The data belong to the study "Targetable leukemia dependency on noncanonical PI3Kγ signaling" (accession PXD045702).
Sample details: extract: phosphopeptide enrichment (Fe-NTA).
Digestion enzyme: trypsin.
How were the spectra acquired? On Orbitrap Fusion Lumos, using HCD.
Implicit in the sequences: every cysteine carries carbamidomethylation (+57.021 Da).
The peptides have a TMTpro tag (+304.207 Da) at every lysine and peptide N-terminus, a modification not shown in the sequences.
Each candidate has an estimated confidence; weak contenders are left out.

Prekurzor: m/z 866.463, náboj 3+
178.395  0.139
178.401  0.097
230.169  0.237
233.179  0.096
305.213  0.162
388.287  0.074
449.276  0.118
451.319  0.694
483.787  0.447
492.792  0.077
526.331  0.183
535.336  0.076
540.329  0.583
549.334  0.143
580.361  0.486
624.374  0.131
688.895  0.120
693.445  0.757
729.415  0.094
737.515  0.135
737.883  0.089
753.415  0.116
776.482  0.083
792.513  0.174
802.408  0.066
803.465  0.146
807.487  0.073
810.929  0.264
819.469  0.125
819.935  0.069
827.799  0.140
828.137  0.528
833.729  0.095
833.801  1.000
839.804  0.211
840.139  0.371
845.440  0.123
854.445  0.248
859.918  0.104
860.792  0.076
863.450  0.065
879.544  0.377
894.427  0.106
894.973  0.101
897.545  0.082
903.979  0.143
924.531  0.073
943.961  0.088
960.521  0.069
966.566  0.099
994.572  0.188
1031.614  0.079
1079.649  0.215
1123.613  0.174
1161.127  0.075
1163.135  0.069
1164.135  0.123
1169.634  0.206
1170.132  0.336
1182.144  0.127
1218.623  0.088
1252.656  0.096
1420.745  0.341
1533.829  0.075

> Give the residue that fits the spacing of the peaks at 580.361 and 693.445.
A difference of 113.084 is observed; it matches leucine or isoleucine (L/I), residue mass 113.084.

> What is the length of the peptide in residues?
Residue count: 14.

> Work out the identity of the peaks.
mz,ion
451.32,y_1
580.36,y_2
693.45,y_3
792.51,y_4
879.54,y_5
994.57,y_6
1123.61,y_7
1252.66,y_8
1420.75,y_10
1533.83,y_11
737.52,b_1
897.55,b_2
449.28,b_2^2
737.88,b_7^2
802.41,b_8^2
859.92,b_9^2
966.57,b_3-H3PO4
483.79,b_3-H3PO4^2
1079.65,b_4-H3PO4
540.33,b_4-H3PO4^2
624.37,b_6-H3PO4^2
688.90,b_7-H3PO4^2
753.42,b_8-H3PO4^2
810.93,b_9-H3PO4^2
854.45,b_10-H3PO4^2
894.43,b_10-H2O^2
903.98,b_11-H3PO4^2
943.96,b_11-H2O^2
960.52,b_12-H3PO4^2
833.80,precursor-H3PO4^3
860.79,precursor-NH3^3
305.21,intact tag

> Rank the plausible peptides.
KCS[Phospho]LPAEEDSVLEK
Reliability: 99%

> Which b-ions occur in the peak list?
b1, b2, b7, b8 and b9.